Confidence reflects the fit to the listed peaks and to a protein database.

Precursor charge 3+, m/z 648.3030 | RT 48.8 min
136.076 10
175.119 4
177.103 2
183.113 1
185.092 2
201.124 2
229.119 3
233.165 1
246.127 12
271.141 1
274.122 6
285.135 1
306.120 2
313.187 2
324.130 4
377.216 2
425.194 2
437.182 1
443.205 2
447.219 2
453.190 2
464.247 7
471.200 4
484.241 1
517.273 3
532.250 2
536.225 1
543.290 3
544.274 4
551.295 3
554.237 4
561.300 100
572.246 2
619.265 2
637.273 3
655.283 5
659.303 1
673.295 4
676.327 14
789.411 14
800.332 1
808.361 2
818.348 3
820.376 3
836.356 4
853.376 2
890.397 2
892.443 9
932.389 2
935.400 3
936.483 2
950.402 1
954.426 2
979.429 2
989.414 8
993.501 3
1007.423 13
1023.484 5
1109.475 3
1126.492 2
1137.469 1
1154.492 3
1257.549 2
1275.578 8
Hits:
* EGHFTTYNGFLDPSTTR | 0.99
Precursor mass error: +0.8 ppm
Share of listed intensity explained: 74%
Bonds covered: 13 of 16
Residues whose order the peaks leave open: E1-H3
Matched peaks:
136.076 10 imm(Y)
175.119 4 y1
177.103 2 ?
183.113 1 ?
185.092 2 int(PS)
201.124 2 int(LD-CO)
229.119 3 int(LD)
233.165 1 ?
246.127 12 ?
271.141 1 ?
274.122 6 ?
285.135 1 int(HF)
306.120 2 b3-H2O
313.187 2 ?
324.130 4 b3
377.216 2 y3
425.194 2 ?
437.182 1 ?
443.205 2 a4
447.219 2 y4-NH3
453.190 2 b4-H2O
464.247 7 y4
471.200 4 b4
484.241 1 ?
517.273 3 ?
532.250 2 ?
536.225 1 ?
543.290 3 y5-H2O
544.274 4 y5-NH3
551.295 3 ?
554.237 4 b5-H2O
561.300 100 y5
572.246 2 b5
619.265 2 ?
637.273 3 ?
655.283 5 b6-H2O
659.303 1 y6-NH3
673.295 4 b6
676.327 14 y6
789.411 14 y7
800.332 1 ?
808.361 2 a7
818.348 3 b7-H2O
820.376 3 ?
836.356 4 b7
853.376 2 ?
890.397 2 ?
892.443 9 ?
932.389 2 b8-H2O
935.400 3 ?
936.483 2 y8
950.402 1 b8
954.426 2 ?
979.429 2 a9
989.414 8 b9-H2O
993.501 3 y9
1007.423 13 b9
1023.484 5 ?
1109.475 3 ?
1126.492 2 a10
1137.469 1 b10-NH3
1154.492 3 b10
1257.549 2 ?
1275.578 8 ?

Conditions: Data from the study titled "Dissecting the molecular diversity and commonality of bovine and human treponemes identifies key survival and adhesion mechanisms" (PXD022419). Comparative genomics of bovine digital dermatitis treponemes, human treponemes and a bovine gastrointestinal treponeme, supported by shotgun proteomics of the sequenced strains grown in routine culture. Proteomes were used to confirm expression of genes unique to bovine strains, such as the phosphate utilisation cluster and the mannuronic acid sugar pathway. The sample: organism: Treponema phagedenis; material: cell pellet. Cleavage enzyme: trypsin. Recorded on Q Exactive.